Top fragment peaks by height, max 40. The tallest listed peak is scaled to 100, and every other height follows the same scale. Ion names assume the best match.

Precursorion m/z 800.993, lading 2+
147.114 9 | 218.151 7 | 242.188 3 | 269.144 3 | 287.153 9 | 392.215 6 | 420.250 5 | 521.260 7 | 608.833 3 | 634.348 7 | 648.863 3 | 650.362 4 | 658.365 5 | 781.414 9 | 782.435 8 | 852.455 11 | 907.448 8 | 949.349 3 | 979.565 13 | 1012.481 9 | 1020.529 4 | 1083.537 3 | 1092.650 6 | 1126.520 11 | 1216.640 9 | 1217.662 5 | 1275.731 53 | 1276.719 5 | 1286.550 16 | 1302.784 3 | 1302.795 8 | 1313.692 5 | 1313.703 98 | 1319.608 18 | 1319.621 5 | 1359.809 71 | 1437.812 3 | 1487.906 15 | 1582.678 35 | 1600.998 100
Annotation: 147.114 y1+ +K | 218.151 y2+ +A | 420.250 y4+ +TT | 979.565 y8+ | 1092.650 y9+ +L | 1302.784 y11+ +PL | 1359.809 y12+ +G | 1487.906 y13+ +K | 242.188 b2+ +LK | 1600.998 parent+
Leading candidate: LKGPLLNK[Carbamidomethyl]FLTTAK
Est. probability: 0.70

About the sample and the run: Sample: Homo sapiens. Experimental condition: material: laser-microdissected glomeruli (FFPE kidney biopsy); clinical group: C3 glomerulonephritis. The proteins had been digested by trypsin.